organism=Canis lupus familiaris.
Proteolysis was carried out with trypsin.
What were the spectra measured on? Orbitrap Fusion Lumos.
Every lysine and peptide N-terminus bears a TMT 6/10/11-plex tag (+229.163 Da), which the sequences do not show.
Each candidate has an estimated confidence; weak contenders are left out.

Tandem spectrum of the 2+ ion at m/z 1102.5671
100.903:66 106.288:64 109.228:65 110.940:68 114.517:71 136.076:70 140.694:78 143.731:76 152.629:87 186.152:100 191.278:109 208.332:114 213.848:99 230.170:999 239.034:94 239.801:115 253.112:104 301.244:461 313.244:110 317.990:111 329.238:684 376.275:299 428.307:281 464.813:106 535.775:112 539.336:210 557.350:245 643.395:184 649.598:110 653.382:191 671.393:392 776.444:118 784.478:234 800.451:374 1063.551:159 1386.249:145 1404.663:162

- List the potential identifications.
  #1 VVENLQDDFDFNYK: 99%

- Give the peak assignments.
  136.08	imm. Y
230.17	cleaved tag
301.24	a1
329.24	b1
376.28	y1
428.31	b2
539.34	y2
557.35	b3
643.40	a4
653.38	y3
671.39	b4
784.48	b5
800.45	y4

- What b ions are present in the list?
  b1, b2, b3, b4 and b5.

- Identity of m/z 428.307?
  Ion b2 is the peak at m/z 428.307: the first 2 residues (VV), charge 1+.